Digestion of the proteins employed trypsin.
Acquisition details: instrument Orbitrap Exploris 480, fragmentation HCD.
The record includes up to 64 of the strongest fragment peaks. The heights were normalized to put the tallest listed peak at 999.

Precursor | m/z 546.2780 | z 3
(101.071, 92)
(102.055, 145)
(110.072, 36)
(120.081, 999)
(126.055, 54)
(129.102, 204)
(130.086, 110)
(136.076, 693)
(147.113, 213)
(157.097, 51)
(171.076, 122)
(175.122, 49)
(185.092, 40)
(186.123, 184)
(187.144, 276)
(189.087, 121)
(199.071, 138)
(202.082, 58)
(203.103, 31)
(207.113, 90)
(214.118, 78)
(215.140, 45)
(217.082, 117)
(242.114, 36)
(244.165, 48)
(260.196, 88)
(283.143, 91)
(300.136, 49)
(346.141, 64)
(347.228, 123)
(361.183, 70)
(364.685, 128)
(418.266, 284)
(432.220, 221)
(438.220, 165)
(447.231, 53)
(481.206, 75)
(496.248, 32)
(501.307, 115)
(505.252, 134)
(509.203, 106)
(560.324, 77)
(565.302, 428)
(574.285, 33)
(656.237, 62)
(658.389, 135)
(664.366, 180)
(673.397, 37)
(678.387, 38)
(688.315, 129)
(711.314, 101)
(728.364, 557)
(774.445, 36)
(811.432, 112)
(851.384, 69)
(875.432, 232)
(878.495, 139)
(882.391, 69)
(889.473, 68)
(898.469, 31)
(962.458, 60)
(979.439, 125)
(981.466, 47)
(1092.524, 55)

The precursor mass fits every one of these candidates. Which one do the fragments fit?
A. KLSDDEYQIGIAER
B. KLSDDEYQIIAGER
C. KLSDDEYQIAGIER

Option: B; peptide: KLSDDEYQIIAGER.

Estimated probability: 99%
Fragment matches:
m/z 101.07: imm. Q
m/z 102.06: imm. E
m/z 136.08: imm. Y
m/z 175.12: y1
m/z 361.18: y3
m/z 432.22: y4
m/z 658.39: y6
m/z 688.32: b6
m/z 851.38: b7
m/z 979.44: b8
m/z 1092.52: b9
Likely also present: ESFYM[+15.9949]ASLK (2+, m/z 546.26): y1 147.11, b2 217.08, y2 260.20, y3 347.23, y4 418.27, y5 565.30, y6 728.36, y7 875.43